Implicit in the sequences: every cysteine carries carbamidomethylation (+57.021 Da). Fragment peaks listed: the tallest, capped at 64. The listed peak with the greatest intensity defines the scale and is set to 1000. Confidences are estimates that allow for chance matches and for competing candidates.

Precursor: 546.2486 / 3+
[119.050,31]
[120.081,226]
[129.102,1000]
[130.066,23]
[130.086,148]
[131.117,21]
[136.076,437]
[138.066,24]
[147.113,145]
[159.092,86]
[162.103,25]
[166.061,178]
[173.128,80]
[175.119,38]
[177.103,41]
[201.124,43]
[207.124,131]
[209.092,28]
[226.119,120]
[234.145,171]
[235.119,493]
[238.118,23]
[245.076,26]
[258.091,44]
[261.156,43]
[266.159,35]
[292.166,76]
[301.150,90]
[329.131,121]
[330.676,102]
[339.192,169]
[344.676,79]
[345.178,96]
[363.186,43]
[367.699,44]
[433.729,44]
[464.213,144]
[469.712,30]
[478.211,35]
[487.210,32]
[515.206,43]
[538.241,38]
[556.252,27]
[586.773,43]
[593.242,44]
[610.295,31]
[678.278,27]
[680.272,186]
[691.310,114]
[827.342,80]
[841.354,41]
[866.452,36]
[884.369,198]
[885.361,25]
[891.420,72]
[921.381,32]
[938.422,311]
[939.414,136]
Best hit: HKLENMGFSDDESK
Confidence: high, 99%
Other candidates: none in contention
PTMs: none
Elemental formula: C68H105N19O26S
Calculated monoisotopic mass: 1635.7199 Da
Share of listed intensity explained: 39%
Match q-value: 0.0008
Protein: Septin (DPMN_159526, A0A9D4IMX2)
Position in protein: 323-336
Organism: Dreissena polymorpha
Neutral mass: 1635.724 Da
Order taken from the database: H1-K2, L3-M6
Fragment assignments: 147.113 -> y1+, 234.145 -> y2+, 363.186 -> y3+, 478.211 -> y4+, 593.242 -> y5+, 680.272 -> y6+, 827.342 -> y7+, 884.369 -> y8+, 266.159 -> b2+, 129.102 -> y1-H2O+, 130.086 -> y1-NH3+, 345.178 -> y3-H2O+, 120.081 -> immonium F

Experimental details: Source organism: Dreissena polymorpha. Protease used: trypsin. Recorded on Q Exactive.